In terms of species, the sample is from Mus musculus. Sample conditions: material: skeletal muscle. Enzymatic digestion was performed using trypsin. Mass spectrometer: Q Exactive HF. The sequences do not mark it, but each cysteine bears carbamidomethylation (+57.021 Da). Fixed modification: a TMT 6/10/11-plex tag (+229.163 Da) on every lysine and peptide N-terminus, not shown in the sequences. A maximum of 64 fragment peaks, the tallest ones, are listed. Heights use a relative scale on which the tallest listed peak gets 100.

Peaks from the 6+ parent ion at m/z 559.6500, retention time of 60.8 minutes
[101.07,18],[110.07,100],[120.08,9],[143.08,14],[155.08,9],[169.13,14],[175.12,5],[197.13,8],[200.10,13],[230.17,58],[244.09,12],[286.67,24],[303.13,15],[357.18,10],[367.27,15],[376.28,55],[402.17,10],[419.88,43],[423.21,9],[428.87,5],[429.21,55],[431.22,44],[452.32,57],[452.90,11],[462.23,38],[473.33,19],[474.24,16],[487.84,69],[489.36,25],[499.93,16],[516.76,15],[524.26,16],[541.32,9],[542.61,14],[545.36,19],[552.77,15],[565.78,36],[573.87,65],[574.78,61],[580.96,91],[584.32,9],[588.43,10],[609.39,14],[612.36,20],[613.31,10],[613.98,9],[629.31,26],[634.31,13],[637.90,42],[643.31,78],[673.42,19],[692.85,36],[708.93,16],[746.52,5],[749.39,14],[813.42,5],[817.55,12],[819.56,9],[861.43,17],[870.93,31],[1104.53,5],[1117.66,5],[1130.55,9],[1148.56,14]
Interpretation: RADSSDWTHVLQDPVAAGAGDAGLKK
P(correct): 0.90
Also possible: -
Molecular formula: C138[13C]12H241N38[15N]3O45
Matched intensity: 79%
Precursor neutral mass: 3351.856 Da
Matched peaks:
m/z 101.07: imm(Q)
m/z 110.07: imm(H)
m/z 143.08: internal AA
m/z 169.13: internal PV-CO
m/z 197.13: internal PV
m/z 200.10: internal AAG
m/z 230.17: tag ion
m/z 244.09: internal QD
m/z 286.67: b3(2+)
m/z 357.18: internal LQD
m/z 367.27: y2(2+)
m/z 376.28: y1
m/z 429.21: b9(3+)
m/z 431.22: b6(2+)
m/z 452.32: y4(2+)
m/z 462.23: b10(3+)
m/z 487.84: y5(2+)
m/z 499.93: b11(3+)
m/z 524.26: b7(2+)
m/z 542.61: b12(3+)
m/z 545.36: y6(2+)
m/z 565.78: b8-H2O(2+)
m/z 573.87: y7(2+)
m/z 574.78: b8(2+)
m/z 580.96: b13(3+)
m/z 609.39: y8(2+)
m/z 613.31: b14(3+)
m/z 634.31: b9-H2O(2+)
m/z 637.90: y9(2+)
m/z 643.31: b9(2+)
m/z 673.42: y10(2+)
m/z 692.85: b10(2+)
m/z 708.93: y11(2+)
m/z 749.39: b11(2+)
m/z 813.42: b12(2+)
m/z 861.43: b6
m/z 870.93: b13(2+)
m/z 1130.55: b8-H2O
m/z 1148.56: b8